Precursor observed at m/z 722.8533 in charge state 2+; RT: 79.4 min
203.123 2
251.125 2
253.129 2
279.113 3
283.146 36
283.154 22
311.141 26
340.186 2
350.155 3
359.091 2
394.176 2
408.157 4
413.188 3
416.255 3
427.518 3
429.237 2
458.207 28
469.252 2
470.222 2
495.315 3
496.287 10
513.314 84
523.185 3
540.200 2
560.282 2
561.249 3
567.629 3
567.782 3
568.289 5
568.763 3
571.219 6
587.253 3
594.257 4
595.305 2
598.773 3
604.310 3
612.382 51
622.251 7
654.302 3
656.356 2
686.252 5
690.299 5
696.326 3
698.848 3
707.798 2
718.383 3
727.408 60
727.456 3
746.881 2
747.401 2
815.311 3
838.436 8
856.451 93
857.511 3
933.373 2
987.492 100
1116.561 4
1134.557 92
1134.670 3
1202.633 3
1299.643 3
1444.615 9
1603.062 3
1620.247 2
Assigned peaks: y5 513.314, y6 +V 612.382, y7 +D 727.408, y8 +E 856.451, y9 +M 987.492, y10 +F 1134.557, y10(2+) 567.782, b2 +FY 311.141, b3 +F 458.207, y5-NH3 496.287, y8-H2O 838.436, b6-H2O 815.311, a2 283.146, internal-FME 408.157, internal-FMED 523.185, internal-YFME 571.219
Leading candidate: FYFMEDVPLGAR
Assignment confidence: confident
Modifications: none | Formula: C68H97N15O18S | Calculated mass: 1443.6857 Da | Matched intensity: 79% | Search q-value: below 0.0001 | Source protein: Serpin family A member 10 (serpina10b, A0A8C9YVY0) | Location: 237-248 | Precursor neutral mass: 1443.692 Da

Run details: Protease: trypsin. Recorded on timsTOF Pro.